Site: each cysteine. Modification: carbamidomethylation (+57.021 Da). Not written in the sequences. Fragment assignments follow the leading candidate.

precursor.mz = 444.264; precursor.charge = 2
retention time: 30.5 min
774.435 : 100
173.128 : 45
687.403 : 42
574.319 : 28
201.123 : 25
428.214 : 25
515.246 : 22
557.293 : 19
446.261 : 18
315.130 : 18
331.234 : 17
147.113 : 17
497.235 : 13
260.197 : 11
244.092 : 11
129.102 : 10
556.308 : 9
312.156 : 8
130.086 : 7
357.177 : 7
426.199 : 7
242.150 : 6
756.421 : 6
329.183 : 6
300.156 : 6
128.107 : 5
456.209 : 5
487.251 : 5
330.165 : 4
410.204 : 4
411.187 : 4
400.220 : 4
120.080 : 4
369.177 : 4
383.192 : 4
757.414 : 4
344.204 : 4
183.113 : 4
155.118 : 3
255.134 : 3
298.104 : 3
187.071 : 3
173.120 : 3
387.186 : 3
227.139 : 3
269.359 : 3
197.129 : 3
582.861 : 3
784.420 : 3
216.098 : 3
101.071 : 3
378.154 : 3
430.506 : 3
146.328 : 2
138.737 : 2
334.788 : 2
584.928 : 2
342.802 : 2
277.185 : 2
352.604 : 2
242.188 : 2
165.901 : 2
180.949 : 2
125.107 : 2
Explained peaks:
y1: 147.113
y2: 260.197
y3: 331.234
y4: 446.261
y5: 574.319
y6: 687.403
y6++: 344.204
y7: 774.435
b2: 201.123
b5: 557.293
y1-H2O: 129.102
y1-NH3: 130.086
y2-H2O: 242.188
y5-H2O: 556.308
y7-H2O: 756.421
y7-NH3: 757.414
b2-H2O: 183.113
a2: 173.128
internal-DA: 187.071
internal-QD-CO: 216.098
internal-IQ: 242.150
internal-QD: 244.092
internal-DAI: 300.156
internal-QDA: 315.130
internal-SIQ: 329.183
internal-IQD: 357.177
internal-IQDA: 428.214
Q immonium: 101.071
Sequences that fit:
1. ISIQDAIK	firm
Modifications: none
Molecular formula: C39H70N10O13
Theoretical neutral mass: 886.5124 Da
Cleavages seen: 7 of 7
Protein's organism: Flavobacterium johnsoniae
Order not fixed by the main ion series: none

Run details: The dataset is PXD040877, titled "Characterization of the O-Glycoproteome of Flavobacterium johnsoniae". Biological source: Flavobacterium johnsoniae UW101. Experimental condition: strain: UW101; extract: SDS-PAGE gel bands, trypsin digest. Proteolytic enzyme: trypsin. Spectra from Orbitrap Fusion Lumos.